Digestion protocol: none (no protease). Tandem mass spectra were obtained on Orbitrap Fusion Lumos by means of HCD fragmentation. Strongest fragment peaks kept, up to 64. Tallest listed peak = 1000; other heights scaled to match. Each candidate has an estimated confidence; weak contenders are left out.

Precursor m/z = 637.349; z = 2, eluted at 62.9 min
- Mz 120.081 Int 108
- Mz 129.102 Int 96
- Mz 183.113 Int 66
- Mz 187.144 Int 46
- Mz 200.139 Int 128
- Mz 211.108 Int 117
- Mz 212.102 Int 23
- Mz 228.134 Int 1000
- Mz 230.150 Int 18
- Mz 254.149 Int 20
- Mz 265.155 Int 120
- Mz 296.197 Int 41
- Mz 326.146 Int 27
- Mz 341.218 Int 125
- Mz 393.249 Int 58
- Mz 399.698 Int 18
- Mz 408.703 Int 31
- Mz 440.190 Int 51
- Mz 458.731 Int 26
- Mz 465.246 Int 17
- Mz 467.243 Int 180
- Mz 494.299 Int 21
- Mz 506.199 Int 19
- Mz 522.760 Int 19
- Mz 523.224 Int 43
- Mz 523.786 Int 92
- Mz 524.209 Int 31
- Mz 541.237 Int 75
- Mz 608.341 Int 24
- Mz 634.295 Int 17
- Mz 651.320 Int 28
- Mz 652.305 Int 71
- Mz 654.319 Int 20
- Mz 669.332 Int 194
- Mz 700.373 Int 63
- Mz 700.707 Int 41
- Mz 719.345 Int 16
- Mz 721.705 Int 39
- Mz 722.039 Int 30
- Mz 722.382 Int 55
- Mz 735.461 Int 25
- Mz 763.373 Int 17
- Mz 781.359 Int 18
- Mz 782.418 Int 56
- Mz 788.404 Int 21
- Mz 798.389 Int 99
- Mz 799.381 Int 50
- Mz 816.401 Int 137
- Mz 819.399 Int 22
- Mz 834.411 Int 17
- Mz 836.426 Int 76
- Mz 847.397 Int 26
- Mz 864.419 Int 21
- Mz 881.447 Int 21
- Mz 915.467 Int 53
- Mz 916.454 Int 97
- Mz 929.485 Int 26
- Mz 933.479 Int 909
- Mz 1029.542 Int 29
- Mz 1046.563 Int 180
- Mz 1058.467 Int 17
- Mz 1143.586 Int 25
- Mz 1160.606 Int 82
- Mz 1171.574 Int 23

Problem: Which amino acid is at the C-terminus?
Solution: The residue is valine (V).

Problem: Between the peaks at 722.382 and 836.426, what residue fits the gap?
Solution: A gap of 114.044 fits asparagine (N), residue mass 114.043.

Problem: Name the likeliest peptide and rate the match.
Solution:
* INLPNNNTKFV (confident, 99%)

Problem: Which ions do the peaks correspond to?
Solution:
y2: 265.16
y3: 393.25
y4: 494.30
y5: 608.34
y6: 722.38
y7: 836.43
y8: 933.48
y8 2+: 467.24
y9: 1046.56
y9 2+: 523.79
y10: 1160.61
b2: 228.13
b3: 341.22
b8: 881.45
y7-NH3: 819.40
y8-H2O: 915.47
y8-NH3: 916.45
y8-NH3 2+: 458.73
y9-NH3: 1029.54
y10-NH3: 1143.59
b2-NH3: 211.11
b7-NH3: 763.37
b8-NH3: 864.42
a2: 200.14
int. PN: 212.10
int. TK: 230.15
int. PNN: 326.15
int. PNNN: 440.19
int. PNNNT: 541.24
int. PNNNTK: 669.33
imm. F: 120.08

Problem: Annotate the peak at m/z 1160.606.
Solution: You are looking at y10 at m/z 1160.606, which corresponds to the last 10 residues (NLPNNNTKFV), charge 1+.

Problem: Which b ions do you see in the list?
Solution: b2, b3 and b8.

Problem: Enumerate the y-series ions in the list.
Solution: y2, y3, y4, y5, y6, y7, y8, y9 and y10.